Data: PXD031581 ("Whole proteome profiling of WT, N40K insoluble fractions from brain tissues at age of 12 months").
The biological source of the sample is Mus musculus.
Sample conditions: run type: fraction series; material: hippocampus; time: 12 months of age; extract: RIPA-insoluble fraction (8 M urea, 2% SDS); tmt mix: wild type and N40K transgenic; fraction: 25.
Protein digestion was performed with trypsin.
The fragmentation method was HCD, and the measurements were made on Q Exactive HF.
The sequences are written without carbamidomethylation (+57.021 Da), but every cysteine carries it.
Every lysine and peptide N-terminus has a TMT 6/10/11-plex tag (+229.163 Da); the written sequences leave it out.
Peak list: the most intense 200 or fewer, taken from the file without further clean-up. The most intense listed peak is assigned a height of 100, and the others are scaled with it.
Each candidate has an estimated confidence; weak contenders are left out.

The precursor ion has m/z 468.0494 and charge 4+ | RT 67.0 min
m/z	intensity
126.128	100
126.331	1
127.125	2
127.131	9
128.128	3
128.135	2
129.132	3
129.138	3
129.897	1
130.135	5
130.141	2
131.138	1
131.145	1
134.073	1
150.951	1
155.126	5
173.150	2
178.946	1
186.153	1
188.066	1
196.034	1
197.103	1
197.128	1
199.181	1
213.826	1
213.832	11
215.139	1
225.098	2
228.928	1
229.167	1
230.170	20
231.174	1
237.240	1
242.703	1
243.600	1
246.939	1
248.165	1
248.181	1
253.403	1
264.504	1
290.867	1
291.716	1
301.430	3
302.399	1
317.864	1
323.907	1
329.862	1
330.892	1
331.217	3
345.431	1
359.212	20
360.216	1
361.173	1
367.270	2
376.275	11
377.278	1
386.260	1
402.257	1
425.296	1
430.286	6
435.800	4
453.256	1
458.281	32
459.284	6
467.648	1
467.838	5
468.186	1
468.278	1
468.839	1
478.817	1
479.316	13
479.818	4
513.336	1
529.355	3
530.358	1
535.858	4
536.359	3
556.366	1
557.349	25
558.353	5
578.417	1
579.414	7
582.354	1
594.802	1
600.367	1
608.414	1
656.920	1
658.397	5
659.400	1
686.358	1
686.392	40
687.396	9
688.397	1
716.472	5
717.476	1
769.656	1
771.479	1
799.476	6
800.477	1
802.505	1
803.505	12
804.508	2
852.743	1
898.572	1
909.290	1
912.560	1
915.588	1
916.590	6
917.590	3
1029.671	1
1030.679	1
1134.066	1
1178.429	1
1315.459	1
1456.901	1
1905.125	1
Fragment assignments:
- y1, 376.28
- y2²⁺, 367.27
- y3²⁺, 435.80
- y3³⁺, 290.87
- y4²⁺, 479.32
- y5²⁺, 535.86
- y7²⁺, 656.92
- b1, 359.21
- b2, 458.28
- b3, 557.35
- b4, 686.39
- b5, 799.48
- b6, 912.56
- a1, 331.22
- a2, 430.29
- a3, 529.36
- a4, 658.40
- a5, 771.48
- internal SH-CO, 197.10
- internal SH, 225.10
- internal SHK, 582.35
- whole tag, 230.17
- reporter, 126.13
- reporter, 127.13
- reporter, 127.13
- reporter, 128.13
- reporter, 128.14
- reporter, 129.13
- reporter, 129.14
- reporter, 130.14
- reporter, 130.14
- reporter, 131.14
- reporter, 131.15
- whole tag 13C, 231.17
- b1 13C, 360.22
- y1 13C, 377.28
- b2 13C, 459.28
- y4²⁺ 13C, 479.82
- a3 13C, 530.36
- y5²⁺ 13C, 536.36
- b3 13C, 558.35
- a4 13C, 659.40
- b4 13C, 687.40
- b4 13C2, 688.40
- b5 13C, 800.48
Suggested sequence: EVVEILSHKK
Probability correct: 99%
PTMs: only the fixed ones
Calculated monoisotopic mass: 1868.1704 Da
Precursor mass error: -1.0 ppm
Matched intensity: 78%
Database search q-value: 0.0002
Taxon: Mus musculus
Residues the ladder does not order: none